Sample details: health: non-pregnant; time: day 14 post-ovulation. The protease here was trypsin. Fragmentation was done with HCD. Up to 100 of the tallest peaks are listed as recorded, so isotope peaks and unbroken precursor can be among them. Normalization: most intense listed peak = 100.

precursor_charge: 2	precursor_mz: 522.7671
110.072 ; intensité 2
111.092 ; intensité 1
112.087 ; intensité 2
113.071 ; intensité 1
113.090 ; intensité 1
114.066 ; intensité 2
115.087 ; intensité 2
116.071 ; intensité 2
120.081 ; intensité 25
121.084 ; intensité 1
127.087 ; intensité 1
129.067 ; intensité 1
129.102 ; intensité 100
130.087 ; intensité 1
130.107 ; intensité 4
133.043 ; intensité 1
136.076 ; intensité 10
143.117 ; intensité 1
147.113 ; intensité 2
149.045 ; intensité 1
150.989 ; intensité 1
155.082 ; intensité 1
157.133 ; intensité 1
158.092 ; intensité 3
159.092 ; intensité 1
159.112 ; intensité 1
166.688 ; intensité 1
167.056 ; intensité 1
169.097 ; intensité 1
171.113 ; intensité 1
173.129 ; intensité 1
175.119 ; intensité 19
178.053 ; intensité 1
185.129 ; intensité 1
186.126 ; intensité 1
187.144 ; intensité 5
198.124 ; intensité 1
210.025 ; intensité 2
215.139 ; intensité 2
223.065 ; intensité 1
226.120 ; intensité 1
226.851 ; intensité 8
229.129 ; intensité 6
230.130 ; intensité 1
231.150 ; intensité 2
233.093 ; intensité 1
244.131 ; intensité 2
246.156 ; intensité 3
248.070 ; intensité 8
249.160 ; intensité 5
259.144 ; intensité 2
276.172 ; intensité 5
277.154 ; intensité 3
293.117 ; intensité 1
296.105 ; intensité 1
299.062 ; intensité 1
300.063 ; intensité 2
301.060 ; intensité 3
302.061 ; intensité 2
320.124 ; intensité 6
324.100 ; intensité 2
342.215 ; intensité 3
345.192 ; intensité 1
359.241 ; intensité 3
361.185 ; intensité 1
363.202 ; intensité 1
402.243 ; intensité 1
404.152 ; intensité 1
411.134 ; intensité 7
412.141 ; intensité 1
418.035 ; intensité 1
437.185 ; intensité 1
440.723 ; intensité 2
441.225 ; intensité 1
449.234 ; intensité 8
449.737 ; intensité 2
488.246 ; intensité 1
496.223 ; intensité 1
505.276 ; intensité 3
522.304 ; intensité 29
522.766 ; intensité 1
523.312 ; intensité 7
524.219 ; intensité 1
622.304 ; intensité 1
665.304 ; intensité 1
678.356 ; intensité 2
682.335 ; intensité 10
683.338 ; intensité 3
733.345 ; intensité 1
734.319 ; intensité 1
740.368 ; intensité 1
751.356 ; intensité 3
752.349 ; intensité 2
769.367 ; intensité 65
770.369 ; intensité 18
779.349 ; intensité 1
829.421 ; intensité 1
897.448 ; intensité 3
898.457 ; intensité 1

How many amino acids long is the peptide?
Residues: 8.

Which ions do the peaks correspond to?
769.367 (y6) | 120.081 (F immonium) | 175.119 (y1) | 770.369 (y6 13C) | 682.335 (y5) | 136.076 (Y immonium) | 449.234 (y7++) | 248.070 (int. SC[Carbamidomethyl]) | 411.134 (int. SC[Carbamidomethyl]Y) | 229.129 (y2-NH3) | 276.172 (b2) | 249.160 (int. YL-CO) | 158.092 (y1-NH3) | 751.356 (y6-H2O) | 277.154 (int. YL) | 246.156 (y2) | 683.338 (y5 13C) | 342.215 (y3-NH3) | 505.276 (y4-NH3) | 359.241 (y3) | 449.737 (y7++ 13C) | 440.723 (y7-NH3++) | 112.087 (R-NH3 immonium) | 324.100 (int. C[Carbamidomethyl]Y) | 259.144 (b2-NH3) | 296.105 (int. C[Carbamidomethyl]Y-CO) | 665.304 (y5-NH3) | 185.129 (int. LA) | 437.185 (int. C[Carbamidomethyl]YL) | 121.084 (F immonium 13C) | 412.141 (int. SC[Carbamidomethyl]Y 13C) | 524.219 (int. SC[Carbamidomethyl]YL) | 522.766 (precursor++) | 363.202 (b3) | 441.225 (y7-NH3++ 13C) | 345.192 (b3-H2O) | 133.043 (C(cam) immonium) | 157.133 (int. LA-CO) | 113.090 (R-NH3 immonium 13C)

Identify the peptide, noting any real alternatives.
#1 FKSC[Carbamidomethyl]YLAR | very strong

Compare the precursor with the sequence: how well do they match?
With a calculated m/z of 522.7684, the error comes to -2.5 ppm.